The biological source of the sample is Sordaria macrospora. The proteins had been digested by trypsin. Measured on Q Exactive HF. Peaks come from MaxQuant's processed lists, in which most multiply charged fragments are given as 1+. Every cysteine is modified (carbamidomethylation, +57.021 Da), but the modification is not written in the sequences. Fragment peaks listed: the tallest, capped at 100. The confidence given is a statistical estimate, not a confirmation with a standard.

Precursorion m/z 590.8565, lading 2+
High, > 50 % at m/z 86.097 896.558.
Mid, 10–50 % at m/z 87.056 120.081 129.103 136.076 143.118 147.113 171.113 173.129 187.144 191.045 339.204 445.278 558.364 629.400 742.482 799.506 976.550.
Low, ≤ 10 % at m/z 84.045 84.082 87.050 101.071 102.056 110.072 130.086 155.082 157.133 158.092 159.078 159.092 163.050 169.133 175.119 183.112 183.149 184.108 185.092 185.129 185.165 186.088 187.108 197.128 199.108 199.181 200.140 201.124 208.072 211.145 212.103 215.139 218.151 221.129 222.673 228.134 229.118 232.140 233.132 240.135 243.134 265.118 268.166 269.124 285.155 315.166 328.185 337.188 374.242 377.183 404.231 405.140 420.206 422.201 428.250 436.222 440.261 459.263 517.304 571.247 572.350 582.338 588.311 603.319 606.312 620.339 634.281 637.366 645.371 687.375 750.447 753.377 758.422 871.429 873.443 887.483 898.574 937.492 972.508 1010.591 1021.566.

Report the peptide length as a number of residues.
12 residues long.

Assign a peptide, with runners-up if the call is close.
GLNPGLAIANIK
Match probability: 0.99

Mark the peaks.
147.113 = y1 | 374.242 = y3 | 445.278 = y4 | 558.364 = y5 | 629.400 = y6 | 742.482 = y7 | 799.506 = y8 | 896.558 = y9 | 1010.591 = y10 | 171.113 = b2 | 285.155 = b3 | 129.103 = y1-H2O | 130.086 = y1-NH3 | 428.250 = y4-NH3 | 422.201 = b5-NH3 | 143.118 = a2 | 582.338 = precursor-NH3^2+ | 155.082 = int PG | 157.133 = int LA-CO | 158.092 = int AN-CO | 184.108 = int NP-CO | 185.129 = int LA | 186.088 = int AN | 200.140 = int LN-CO | 212.103 = int NP | 228.134 = int LN | 268.166 = int PGL | 269.124 = int NPG | 339.204 = int PGLA | 84.082 = imm(K-NH3) | 86.097 = imm(L/I) | 87.056 = imm(N)